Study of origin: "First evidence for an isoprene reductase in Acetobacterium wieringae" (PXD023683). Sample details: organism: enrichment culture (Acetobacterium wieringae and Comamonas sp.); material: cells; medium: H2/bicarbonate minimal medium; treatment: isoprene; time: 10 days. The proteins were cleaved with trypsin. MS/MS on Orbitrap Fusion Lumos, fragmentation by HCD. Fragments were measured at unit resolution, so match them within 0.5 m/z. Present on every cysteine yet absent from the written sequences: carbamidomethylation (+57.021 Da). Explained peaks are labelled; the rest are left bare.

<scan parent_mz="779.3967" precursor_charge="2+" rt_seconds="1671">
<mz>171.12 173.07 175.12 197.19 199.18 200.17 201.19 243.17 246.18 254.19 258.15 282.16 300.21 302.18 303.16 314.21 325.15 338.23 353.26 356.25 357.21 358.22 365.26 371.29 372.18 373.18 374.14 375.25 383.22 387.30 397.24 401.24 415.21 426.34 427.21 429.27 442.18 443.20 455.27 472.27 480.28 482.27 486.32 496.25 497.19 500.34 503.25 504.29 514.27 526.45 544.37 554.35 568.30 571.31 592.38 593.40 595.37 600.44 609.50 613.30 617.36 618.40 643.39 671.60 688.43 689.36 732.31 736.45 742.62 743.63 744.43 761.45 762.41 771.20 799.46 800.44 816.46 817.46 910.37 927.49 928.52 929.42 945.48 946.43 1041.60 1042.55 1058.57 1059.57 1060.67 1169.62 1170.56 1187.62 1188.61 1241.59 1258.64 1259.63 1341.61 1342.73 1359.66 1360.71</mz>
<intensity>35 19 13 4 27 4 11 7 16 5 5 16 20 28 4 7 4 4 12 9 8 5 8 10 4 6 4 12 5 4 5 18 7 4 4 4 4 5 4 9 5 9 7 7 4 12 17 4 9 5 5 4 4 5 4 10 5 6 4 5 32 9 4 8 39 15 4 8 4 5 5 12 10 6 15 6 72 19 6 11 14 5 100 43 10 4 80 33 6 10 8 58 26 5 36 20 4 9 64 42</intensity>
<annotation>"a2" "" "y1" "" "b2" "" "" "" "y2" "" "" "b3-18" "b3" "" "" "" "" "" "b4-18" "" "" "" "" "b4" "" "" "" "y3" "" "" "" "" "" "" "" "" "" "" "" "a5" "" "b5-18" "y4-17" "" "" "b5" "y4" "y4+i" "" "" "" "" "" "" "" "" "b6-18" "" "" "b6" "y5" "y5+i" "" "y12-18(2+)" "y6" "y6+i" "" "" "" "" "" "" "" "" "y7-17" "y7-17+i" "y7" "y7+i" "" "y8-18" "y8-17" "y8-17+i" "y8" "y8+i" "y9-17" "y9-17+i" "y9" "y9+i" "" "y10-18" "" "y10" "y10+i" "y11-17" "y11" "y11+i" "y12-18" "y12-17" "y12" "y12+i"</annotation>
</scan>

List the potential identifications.
- VVTAELEQANQEAR (very strong)

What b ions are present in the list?
b2, b3, b4, b5 and b6.

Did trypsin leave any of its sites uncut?
No missed sites.

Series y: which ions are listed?
y1, y2, y3, y4, y5, y6, y7, y8, y9, y10, y11 and y12.

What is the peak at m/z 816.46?
The peak at m/z 816.46 belongs to y7, i.e. the last 7 residues (QANQEAR), charge 1+.